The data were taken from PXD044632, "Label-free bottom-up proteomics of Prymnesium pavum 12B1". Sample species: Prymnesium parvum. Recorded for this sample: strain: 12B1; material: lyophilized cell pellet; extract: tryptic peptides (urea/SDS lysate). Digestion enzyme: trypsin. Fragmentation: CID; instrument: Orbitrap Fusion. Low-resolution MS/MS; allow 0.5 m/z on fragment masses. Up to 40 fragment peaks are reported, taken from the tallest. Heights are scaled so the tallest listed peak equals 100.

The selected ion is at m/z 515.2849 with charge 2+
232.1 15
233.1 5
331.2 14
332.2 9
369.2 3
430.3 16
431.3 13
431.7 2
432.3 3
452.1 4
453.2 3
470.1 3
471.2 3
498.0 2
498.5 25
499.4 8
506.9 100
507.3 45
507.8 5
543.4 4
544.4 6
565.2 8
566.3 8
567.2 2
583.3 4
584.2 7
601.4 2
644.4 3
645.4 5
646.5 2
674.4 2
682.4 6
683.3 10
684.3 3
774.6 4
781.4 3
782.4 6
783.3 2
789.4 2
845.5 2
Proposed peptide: QGAETIVVGR (0.99)
Mods: none; Monoisotopic mass: 1028.5615 Da; Mass error: -6.0 ppm; Intensity explained: 19%; Bonds covered: 5 of 9; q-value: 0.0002; Protein match: Protochlorophyllide reductase (AB1Y20_007409, A0AB34IXR2); Taxon: Prymnesium parvum; Precursor neutral mass: 1028.555 Da; Order not shown by the fragments: Q1-E4, G9-R10
Peak annotations:
232.1 15 y2
233.1 5 none
331.2 14 y3
332.2 9 none
369.2 3 b4-NH3
430.3 16 y4
431.3 13 none
431.7 2 none
432.3 3 none
452.1 4 none
453.2 3 none
470.1 3 b5-NH3
471.2 3 none
498.0 2 none
498.5 25 none
499.4 8 none
506.9 100 none
507.3 45 none
507.8 5 none
543.4 4 y5
544.4 6 none
565.2 8 none
566.3 8 none
567.2 2 none
583.3 4 b6-NH3
584.2 7 none
601.4 2 none
644.4 3 y6
645.4 5 none
646.5 2 none
674.4 2 none
682.4 6 b7-NH3
683.3 10 none
684.3 3 none
774.6 4 none
781.4 3 b8-NH3
782.4 6 none
783.3 2 none
789.4 2 none
845.5 2 none